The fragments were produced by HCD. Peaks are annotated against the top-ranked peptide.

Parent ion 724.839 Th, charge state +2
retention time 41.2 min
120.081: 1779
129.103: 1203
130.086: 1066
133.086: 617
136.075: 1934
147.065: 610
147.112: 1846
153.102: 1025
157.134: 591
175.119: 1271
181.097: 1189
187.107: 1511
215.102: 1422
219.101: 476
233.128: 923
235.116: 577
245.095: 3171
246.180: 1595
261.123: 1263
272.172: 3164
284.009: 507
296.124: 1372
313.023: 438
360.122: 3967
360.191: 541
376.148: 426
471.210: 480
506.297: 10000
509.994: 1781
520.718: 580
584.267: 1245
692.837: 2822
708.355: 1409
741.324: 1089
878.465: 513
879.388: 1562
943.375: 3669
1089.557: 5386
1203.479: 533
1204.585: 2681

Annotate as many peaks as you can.
147.11,y(1) +K
246.18,y(2) +V
506.30,y(4) +PY
708.36,y(6) +SD
878.47,y(8) +GL
1089.56,y(10) +PN
1204.59,y(11) +D
245.10,b(2) +PM(+15.99)
360.12,b(3) +D
741.32,b(7)
943.38,b(9) +SD
129.10,y(1)-H2O
130.09,y(1)-NH3
181.10,b(2)-CH4SO
296.12,b(3)-CH4SO
879.39,b(9)-CH4SO
692.84,precursor-CH4SO++
233.13,internal PY-CO
261.12,internal PY
360.19,internal PYV
376.15,internal DPY
584.27,internal PNGLSD
136.08,Y immonium

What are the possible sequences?
  PM(+15.99)DPNGLSDPYVK - 99%